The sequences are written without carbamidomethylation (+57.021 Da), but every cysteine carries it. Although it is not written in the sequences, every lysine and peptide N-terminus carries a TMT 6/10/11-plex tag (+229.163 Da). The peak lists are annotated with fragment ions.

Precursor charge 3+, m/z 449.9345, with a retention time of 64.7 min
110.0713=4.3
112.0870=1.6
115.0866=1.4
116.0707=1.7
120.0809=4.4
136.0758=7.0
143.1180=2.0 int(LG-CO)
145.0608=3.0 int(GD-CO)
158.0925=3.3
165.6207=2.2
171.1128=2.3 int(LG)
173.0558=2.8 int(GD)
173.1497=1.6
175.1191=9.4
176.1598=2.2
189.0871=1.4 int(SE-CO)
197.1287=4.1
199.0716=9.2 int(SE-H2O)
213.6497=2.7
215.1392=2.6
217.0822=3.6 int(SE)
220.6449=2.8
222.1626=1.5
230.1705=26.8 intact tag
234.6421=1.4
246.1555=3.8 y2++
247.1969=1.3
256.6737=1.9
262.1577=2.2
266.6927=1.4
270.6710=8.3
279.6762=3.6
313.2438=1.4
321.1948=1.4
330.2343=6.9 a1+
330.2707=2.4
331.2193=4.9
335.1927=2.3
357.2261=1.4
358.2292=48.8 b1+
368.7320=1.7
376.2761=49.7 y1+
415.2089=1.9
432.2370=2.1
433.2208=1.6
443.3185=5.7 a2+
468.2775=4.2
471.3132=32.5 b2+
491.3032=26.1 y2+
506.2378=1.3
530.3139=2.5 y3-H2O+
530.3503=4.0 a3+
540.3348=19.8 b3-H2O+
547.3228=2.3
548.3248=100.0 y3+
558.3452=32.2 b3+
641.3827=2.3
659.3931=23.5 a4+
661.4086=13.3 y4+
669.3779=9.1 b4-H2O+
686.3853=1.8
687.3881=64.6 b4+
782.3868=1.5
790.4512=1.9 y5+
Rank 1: QLSELGDK (firm)
PTMs: only the fixed ones | Elemental formula: C53[13C]8H104N12[15N]2O19 | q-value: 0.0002 | Measured neutral mass: 1346.782 Da | Residues the ladder does not order: none

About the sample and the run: The sample was prepared from Synechococcus elongatus PCC 7942 = FACHB-805. Conditions of this sample: strain: PCC 7942; time: dawn; extract: soluble supernatant fraction. Enzyme: trypsin. The peptide ions were fragmented by HCD; the mass spectrometer was Orbitrap Fusion Lumos.